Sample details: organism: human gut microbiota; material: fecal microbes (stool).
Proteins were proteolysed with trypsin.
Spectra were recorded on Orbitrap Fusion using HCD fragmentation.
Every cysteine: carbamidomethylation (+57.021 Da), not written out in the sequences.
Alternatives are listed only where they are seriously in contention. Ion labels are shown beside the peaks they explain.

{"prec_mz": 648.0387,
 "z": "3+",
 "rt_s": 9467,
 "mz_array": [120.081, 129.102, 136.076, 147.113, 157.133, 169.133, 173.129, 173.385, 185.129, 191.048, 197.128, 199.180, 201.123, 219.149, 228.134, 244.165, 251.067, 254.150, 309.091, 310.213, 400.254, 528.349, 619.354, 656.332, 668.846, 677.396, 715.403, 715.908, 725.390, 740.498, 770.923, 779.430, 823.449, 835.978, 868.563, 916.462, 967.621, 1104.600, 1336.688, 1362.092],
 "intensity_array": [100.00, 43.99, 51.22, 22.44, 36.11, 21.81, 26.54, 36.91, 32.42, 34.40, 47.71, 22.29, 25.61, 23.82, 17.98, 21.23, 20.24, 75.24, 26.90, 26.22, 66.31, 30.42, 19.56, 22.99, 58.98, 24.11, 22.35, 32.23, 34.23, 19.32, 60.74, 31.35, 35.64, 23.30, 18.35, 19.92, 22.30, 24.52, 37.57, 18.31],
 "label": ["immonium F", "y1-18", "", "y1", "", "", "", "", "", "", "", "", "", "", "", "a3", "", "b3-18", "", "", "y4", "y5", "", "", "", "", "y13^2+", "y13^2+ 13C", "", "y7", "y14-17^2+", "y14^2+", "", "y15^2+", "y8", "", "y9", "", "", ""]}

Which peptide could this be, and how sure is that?
ASLLQGFEEVQLVKPVGK (secure)

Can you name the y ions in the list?
y1, y4, y5, y7, y8, y9, y13, y14 and y15.

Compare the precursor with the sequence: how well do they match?
A theoretical m/z of 648.0384 puts the error at +0.4 ppm.